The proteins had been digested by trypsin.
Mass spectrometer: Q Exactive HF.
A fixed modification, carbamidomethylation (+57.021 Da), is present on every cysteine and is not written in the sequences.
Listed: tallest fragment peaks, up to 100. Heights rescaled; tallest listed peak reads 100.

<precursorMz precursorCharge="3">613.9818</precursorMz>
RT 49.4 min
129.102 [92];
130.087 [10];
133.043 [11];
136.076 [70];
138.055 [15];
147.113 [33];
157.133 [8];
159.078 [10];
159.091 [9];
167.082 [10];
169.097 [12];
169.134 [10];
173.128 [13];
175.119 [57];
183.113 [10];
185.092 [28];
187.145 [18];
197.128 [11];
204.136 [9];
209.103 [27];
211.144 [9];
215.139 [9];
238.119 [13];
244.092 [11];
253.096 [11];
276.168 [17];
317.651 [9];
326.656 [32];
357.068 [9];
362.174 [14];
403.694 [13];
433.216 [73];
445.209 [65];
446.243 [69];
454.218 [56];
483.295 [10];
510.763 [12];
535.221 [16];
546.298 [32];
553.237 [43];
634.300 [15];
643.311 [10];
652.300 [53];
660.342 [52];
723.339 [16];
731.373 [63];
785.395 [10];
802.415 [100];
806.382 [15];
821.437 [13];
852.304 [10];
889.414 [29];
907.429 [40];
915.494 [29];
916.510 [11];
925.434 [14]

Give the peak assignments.
y1+ at 175.119; y4+ at 433.216; y5+ at 546.298; y6+ at 660.342; y7+ at 731.373; y8+ at 802.415; y9+ at 915.494; b2+ at 209.103; b5+ at 553.237; b6+ at 652.300; b6++ at 326.656; b7+ at 723.339; b7++ at 362.174; b9+ at 925.434; y6-NH3+ at 643.311; y8-NH3+ at 785.395; b5-H2O+ at 535.221; b6-H2O+ at 634.300; b6-H2O++ at 317.651; b8-H2O+ at 806.382; b8-H2O++ at 403.694; b9-H2O+ at 907.429; b9-H2O++ at 454.218; b10-H2O++ at 510.763; internal TL-CO at 187.145; internal TL-H2O at 197.128; internal TL at 215.139; internal EN at 244.092

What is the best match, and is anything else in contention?
HAENTVATTLAANIGSNR (secure, 99%)